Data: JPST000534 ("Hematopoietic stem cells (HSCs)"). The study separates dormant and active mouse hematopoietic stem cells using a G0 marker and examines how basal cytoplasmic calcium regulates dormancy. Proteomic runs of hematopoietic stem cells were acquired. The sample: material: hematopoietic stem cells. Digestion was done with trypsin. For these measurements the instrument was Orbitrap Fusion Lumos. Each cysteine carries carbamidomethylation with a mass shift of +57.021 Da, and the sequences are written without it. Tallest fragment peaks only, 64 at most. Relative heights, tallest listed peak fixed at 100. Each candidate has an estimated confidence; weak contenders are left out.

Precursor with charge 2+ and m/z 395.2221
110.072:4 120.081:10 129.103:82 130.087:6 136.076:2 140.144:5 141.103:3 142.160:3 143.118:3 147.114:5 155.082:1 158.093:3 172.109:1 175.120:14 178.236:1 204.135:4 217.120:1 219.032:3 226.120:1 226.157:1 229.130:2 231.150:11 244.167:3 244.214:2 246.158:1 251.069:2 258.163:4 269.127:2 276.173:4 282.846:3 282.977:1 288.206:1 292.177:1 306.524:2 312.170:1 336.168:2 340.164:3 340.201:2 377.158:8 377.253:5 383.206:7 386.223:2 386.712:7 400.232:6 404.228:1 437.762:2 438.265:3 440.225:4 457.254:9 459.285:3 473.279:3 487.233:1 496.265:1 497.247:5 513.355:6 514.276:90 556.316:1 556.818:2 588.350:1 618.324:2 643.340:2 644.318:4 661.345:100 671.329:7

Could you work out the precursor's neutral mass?
Computed: 788.430 Da. Method: (m/z − 1.00728) × 2.

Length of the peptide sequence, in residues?
8 residues.

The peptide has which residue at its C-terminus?
R (arginine).

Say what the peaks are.
175.120 = y1; 246.158 = y2; 400.232 = y4; 457.254 = y5; 229.130 = y5^2+; 514.276 = y6; 661.345 = y7; 276.173 = b2; 158.093 = y1-NH3; 383.206 = y4-NH3; 440.225 = y5-NH3; 497.247 = y6-NH3; 644.318 = y7-NH3; 258.163 = b2-H2O; 386.223 = precursor-H2O^2+; 386.712 = precursor-NH3^2+; 155.082 = internal GP; 226.120 = internal PGA; 269.127 = internal GGPG; 120.081 = imm. F

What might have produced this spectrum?
KFGGPGAR [99%]

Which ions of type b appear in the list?
b2.